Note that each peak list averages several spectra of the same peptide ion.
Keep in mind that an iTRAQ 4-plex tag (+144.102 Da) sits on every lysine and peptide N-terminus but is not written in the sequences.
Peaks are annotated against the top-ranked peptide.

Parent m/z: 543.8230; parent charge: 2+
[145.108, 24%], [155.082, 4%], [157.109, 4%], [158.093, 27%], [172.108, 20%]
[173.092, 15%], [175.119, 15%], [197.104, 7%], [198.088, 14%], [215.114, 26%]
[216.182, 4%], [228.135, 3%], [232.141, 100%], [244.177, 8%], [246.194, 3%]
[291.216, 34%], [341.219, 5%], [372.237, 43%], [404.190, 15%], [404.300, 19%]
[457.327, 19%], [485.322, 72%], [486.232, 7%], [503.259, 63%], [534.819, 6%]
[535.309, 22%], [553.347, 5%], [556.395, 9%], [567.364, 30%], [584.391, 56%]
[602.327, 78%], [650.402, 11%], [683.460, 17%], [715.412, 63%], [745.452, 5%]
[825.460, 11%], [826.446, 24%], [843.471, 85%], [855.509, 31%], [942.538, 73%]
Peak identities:
- y1, 175.119
- y2, 232.141
- y4, 404.190
- y5, 503.259
- y6, 602.327
- y7, 715.412
- y8, 843.471
- b1, 244.177
- b2, 372.237
- b3, 485.322
- b4, 584.391
- b5, 683.460
- b7, 855.509
- y1-H2O, 157.109
- y1-NH3, 158.093
- y2-NH3, 215.114
- y5-NH3, 486.232
- y8-H2O, 825.460
- y8-NH3, 826.446
- b4-NH3, 567.364
- a1, 216.182
- a3, 457.327
- a4, 556.395
- precursor-H2O++, 534.819
- precursor-NH3++, 535.309
- internal QLV, 341.219
- cleaved tag, 145.108
Peptide candidates:
- VQLVVGDGR, secure
PTMs: only the fixed ones
Chemical formula: C44[13C]3H83N14[15N]O14
Calculated monoisotopic mass: 1085.6315 Da
Share of listed intensity explained: 80%
Cleavages seen: 7 of 8

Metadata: This sample is of Plasmodium falciparum origin. Fragmentation mode: HCD.